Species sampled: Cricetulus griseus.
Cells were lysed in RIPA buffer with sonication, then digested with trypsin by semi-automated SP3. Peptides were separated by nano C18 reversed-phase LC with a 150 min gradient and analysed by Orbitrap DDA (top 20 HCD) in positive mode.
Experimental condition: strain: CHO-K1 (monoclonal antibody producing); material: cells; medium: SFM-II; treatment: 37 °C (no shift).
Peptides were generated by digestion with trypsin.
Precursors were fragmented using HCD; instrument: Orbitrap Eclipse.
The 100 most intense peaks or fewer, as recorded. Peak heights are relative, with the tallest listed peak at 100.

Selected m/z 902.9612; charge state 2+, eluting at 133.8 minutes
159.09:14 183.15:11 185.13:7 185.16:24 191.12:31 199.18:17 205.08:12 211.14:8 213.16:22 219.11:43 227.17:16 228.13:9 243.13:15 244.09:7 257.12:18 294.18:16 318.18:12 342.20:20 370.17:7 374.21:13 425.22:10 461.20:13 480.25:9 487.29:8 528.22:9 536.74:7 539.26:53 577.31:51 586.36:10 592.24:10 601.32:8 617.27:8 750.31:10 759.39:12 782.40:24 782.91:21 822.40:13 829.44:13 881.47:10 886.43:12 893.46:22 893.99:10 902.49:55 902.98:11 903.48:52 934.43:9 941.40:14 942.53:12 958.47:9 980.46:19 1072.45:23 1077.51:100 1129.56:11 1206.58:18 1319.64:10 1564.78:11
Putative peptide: VIEINPYLLGTMAGGAAD (fairly high, 90%)
Chemical formula: C80H129N19O26S
Monoisotopic mass: 1803.9077 Da
Intensity explained: 14%
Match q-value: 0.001
Protein's organism: Cricetulus griseus
Labelled peaks: 185.16 is a2; 205.08 is y2; 213.16 is b2; 342.20 is b3; 461.20 is y6; 592.24 is y7; 750.31 is y9; 829.44 is b7; 942.53 is b8; 958.47 is y11-18